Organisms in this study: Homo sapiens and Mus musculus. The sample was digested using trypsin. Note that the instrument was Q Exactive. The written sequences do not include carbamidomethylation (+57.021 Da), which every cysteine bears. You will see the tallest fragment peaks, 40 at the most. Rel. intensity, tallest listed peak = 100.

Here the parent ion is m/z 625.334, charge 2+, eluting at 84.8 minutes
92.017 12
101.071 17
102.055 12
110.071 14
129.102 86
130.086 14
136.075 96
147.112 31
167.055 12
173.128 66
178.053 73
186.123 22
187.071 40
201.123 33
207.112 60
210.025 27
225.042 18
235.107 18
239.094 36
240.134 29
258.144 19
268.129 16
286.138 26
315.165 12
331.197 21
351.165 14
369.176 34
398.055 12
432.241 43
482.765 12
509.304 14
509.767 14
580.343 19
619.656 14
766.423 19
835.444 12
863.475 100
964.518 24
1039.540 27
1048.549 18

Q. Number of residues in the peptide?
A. The peptide is 11 residues long.

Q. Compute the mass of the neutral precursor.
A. 1248.653 Da, from (m/z − 1.00728) × 2.

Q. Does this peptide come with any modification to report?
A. No reportable modification.

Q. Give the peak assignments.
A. [(863.475, "y7"), (129.102, "y1-H2O"), (432.241, "y7^2"), (187.071, "b2"), (369.176, "b4-H2O"), (147.112, "y1"), (286.138, "b3"), (964.518, "y8"), (580.343, "y5"), (258.144, "a3"), (766.423, "y6"), (268.129, "b3-H2O"), (130.086, "y1-NH3"), (509.304, "y4"), (102.055, "a1"), (482.765, "y8^2")]

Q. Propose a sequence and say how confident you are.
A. EGVTPWASFKK
Confidence: 0.99

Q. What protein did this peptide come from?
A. A-kinase anchor protein 12 (AKAP12, Q02952, Homo sapiens), residues 605 to 615.

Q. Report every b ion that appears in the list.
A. b2 and b3.

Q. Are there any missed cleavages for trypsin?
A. The peptide has 1, after K10.

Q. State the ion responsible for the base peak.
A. The peak at m/z 863.475 comes from y7, that is, the last 7 residues (PWASFKK), charge 1+.